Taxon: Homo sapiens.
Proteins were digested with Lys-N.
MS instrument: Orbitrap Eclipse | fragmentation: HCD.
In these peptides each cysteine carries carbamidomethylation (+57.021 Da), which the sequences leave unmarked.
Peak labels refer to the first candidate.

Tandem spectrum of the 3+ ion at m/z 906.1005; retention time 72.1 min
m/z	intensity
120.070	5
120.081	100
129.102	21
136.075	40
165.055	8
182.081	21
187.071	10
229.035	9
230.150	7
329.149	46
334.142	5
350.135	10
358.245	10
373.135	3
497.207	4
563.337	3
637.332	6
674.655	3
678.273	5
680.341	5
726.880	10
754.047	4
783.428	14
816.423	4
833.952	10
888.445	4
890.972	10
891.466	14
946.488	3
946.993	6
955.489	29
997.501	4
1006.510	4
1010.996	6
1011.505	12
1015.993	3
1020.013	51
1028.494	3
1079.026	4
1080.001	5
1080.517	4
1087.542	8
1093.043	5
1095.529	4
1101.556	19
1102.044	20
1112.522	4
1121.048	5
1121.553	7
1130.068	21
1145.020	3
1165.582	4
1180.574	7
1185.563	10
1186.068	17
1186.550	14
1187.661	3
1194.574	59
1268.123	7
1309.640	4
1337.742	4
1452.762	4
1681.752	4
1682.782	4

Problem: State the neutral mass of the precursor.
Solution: 2715.280 Da. Working: subtract the proton mass 1.00728 from the m/z, then multiply by 3.

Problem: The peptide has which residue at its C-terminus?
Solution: Y (tyrosine).

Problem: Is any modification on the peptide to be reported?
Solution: Nope.

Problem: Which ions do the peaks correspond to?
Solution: 120.08 = immonium F, 136.08 = immonium Y, 182.08 = y1, 187.07 = internal GE, 230.15 = b2, 329.15 = y2, 334.14 = internal GEF, 350.14 = internal EYG, 358.25 = b3, 373.14 = internal NEE, 497.21 = y4-H2O, 563.34 = b9²⁺, 678.27 = y5, 726.88 = b12²⁺, 783.43 = b13²⁺, 833.95 = b14²⁺, 890.97 = b15²⁺, 891.47 = b15²⁺ 13C, 946.49 = b16-H2O²⁺, 946.99 = b16-NH3²⁺, 955.49 = b16²⁺, 1011.00 = b17-H2O²⁺, 1011.51 = b17-NH3²⁺, 1020.01 = b17²⁺, 1093.04 = b18-NH3²⁺, 1101.56 = b18²⁺, 1121.05 = b19-H2O²⁺, 1121.55 = b19-NH3²⁺, 1130.07 = b19²⁺, 1185.56 = b20-H2O²⁺, 1186.07 = b20-NH3²⁺, 1194.57 = b20²⁺, 1268.12 = b21²⁺, 1337.74 = b11, 1452.76 = b12

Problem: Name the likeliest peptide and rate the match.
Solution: KTKPIWTRNPDDITNEEYGEFY
Posterior probability: 0.99
Alternative assignments: none in contention

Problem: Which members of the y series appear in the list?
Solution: y1, y2 and y5.

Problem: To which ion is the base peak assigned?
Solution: m/z 120.081, ion immonium F, the immonium ion of phenylalanine.

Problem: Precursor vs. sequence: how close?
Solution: A theoretical m/z of 906.1012 puts the error at -0.7 ppm.

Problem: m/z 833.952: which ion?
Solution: m/z 833.952 corresponds to b14²⁺, i.e. the first 14 residues (KTKPIWTRNPDDIT), charge 2+.